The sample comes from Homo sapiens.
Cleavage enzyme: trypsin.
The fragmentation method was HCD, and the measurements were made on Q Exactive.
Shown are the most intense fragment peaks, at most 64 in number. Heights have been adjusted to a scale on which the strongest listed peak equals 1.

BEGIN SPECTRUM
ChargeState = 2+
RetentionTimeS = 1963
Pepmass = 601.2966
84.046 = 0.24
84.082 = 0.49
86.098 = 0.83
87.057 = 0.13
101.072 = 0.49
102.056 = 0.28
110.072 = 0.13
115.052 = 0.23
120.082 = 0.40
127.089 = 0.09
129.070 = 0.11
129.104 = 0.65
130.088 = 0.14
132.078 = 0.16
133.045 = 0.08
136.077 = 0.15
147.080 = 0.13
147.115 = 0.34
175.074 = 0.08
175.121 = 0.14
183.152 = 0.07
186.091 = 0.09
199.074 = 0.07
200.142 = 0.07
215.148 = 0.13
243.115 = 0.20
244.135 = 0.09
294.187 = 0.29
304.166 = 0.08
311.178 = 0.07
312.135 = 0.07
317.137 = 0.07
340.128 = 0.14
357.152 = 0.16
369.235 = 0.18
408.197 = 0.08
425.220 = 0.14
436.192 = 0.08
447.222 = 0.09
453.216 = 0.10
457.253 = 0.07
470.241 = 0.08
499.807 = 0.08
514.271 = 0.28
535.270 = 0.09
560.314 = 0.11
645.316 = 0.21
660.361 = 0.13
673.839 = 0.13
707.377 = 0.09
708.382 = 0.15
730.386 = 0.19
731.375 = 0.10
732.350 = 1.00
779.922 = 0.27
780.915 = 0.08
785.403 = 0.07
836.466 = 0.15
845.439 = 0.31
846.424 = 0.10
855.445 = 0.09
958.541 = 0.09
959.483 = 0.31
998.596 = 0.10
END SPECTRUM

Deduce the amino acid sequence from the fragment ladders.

Charge 2+ and m/z 601.2966 put the neutral mass of the precursor at 1200.579 Da.

With water plus a proton (19.018) as the starting point, the y ladder from the C-terminus reads:
y1 147.115: +128.097 = K
y2 294.187: +147.072 = F
y3 457.253: +163.066 = Y
y4 514.271: +57.018 = G
y5 645.316: +131.045 = M
y6 732.350: +87.034 = S
y7 845.439: +113.089 = L/I
y8 959.483: +114.044 = N
Difference between MH+ and the last y ion: 242.10 = a mass that would fit N + Q

Reading from the N-terminal end, the b series starts at a proton (1.007):
b ion 115.052: +114.045 = a gap consistent with N, or G + G
b ion 243.115: +128.063 = Q
b ion 357.152: +114.037 = N
b ion 470.241: +113.089 = L/I

The steps fix [114.045 Da]QNLSMGYFK, where a mass stands for residues that they leave open. L = Leu or Ile.

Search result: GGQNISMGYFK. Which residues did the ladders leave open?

114.045 Da is GG, whose residues add up to 114.043.
The peptide's calculated mass is 1200.560 Da.

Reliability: 0.99
Assignments:
147.115	y1+
294.187	y2+
457.253	y3+
514.271	y4+
645.316	y5+
732.350	y6+
845.439	y7+
959.483	y8+
115.052	b2+
243.115	b3+
357.152	b4+
470.241	b5+
129.104	y1-H2O+
130.088	y1-NH3+
535.270	y9-H2O++
340.128	b4-NH3+
453.216	b5-NH3+
87.057	a2+
186.091	internal-GQ
84.046	immonium Q-NH3
84.082	immonium K-NH3
86.098	immonium L/I
101.072	immonium Q
120.082	immonium F
136.077	immonium Y